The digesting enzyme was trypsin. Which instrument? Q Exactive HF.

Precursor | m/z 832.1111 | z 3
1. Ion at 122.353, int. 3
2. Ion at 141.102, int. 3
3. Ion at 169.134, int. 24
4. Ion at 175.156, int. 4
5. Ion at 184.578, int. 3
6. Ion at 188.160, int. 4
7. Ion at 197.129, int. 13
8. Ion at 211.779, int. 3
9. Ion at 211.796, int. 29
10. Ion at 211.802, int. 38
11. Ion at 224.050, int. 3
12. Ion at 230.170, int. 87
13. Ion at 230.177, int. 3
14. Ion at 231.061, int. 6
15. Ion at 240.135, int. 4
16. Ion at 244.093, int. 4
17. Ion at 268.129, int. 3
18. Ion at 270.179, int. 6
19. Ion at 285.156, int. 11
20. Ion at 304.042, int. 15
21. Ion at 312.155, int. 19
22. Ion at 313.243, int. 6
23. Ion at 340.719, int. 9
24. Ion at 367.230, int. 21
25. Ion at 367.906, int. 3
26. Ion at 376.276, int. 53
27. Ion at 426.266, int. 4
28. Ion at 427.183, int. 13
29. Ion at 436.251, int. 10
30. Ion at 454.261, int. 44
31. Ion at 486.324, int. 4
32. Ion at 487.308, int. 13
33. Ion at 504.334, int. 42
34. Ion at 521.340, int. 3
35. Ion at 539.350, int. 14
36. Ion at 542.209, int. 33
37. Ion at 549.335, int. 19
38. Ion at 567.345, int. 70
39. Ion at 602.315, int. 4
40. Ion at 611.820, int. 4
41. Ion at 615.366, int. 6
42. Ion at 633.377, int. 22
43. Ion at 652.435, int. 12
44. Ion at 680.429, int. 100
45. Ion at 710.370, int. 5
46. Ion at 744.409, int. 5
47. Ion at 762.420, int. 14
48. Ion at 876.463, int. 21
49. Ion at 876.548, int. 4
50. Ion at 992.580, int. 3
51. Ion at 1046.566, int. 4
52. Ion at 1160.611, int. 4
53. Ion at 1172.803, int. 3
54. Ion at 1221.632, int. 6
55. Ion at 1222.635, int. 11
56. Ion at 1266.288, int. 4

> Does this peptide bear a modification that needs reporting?
Yes, namely a TMT 6/10/11-plex tag on the N-terminus and a TMT 6/10/11-plex tag on K18.

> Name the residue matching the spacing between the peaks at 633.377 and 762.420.
The residue mass of glutamate (E) is 129.043, which matches the gap of 129.043.

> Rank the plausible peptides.
[TMT6plex]-HSILPVDDDINGLNEEQK[TMT6plex] - confident, 99%

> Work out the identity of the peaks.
{"internal PV-CO": 169.134, "internal PV": 197.129, "tag ion": 230.170, "internal DD": 231.061, "internal NE": 244.093, "internal ING": 285.156, "internal PVD": 312.155, "b4 2+": 340.719, "b1": 367.230, "y1": 376.276, "a2": 426.266, "internal PVDD": 427.183, "b2-H2O": 436.251, "b2": 454.261, "y2-H2O": 486.324, "y2-NH3": 487.308, "y2": 504.334, "a3": 539.350, "internal PVDDD": 542.209, "b3-H2O": 549.335, "b3": 567.345, "b9-H2O 2+": 602.315, "y3-H2O": 615.366, "y3": 633.377, "a4": 652.435, "b4": 680.429, "y4-H2O": 744.409, "y4": 762.420, "y5": 876.463, "b6": 876.548, "y7": 1046.566, "y8": 1160.611, "b9": 1221.632}

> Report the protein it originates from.
Isovaleryl-CoA dehydrogenase, mitochondrial (Ivd, Q9JHI5), residues 31 to 48.